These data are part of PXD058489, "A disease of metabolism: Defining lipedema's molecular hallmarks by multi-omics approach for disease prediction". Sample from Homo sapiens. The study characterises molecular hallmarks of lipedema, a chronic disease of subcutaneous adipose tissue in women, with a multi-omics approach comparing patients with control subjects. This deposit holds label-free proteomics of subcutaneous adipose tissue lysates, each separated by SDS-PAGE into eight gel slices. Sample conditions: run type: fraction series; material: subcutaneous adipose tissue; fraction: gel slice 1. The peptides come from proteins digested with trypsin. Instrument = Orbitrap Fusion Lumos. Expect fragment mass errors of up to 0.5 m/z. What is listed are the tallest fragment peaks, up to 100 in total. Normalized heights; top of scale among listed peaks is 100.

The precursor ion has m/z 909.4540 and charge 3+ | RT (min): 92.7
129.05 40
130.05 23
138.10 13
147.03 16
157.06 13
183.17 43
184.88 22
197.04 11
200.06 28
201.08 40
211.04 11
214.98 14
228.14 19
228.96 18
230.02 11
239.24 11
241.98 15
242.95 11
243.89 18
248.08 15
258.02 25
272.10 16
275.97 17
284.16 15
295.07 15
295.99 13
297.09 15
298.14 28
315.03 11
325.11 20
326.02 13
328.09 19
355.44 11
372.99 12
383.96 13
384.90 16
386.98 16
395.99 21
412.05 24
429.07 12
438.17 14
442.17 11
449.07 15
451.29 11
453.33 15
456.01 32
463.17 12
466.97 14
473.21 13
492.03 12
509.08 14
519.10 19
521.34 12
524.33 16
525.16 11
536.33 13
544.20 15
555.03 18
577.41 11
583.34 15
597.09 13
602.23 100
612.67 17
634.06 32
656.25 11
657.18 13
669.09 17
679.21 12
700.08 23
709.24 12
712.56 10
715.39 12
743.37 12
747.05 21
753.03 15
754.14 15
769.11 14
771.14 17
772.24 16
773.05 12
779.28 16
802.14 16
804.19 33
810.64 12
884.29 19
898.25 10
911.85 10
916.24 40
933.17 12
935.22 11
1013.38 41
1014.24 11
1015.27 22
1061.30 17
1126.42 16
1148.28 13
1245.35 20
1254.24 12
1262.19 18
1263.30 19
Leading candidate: AKTQDGVALEIQPLNSQEGIDNEEK - very high, 99%
Bond coverage: 15 of 24 | Protein: Plasma membrane calcium-transporting ATPase 4 (ATP2B4, P23634) | Position in protein: 313-337 | Order not shown by the fragments: A1-K2, T3-Q4, G6-A8, Q12-N15, G19-I20, N22-E23
Ion assignments: 129.05 (y1-H2O+); 147.03 (y1+); 200.06 (b2+); 214.98 (b4++); 258.02 (y2-H2O+); 275.97 (y2+); 386.98 (y3-H2O+); 412.05 (b4-NH3+); 429.07 (b4+); 519.10 (y4+); 544.20 (b5+); 634.06 (y5+); 771.14 (b8+); 804.19 (y7+); 884.29 (b9+); 916.24 (y8-NH3+); 933.17 (y8+); 1013.38 (b10+); 1014.24 (b10+ isotope); 1061.30 (y9+); 1126.42 (b11+); 1148.28 (y10+); 1245.35 (y11-NH3+)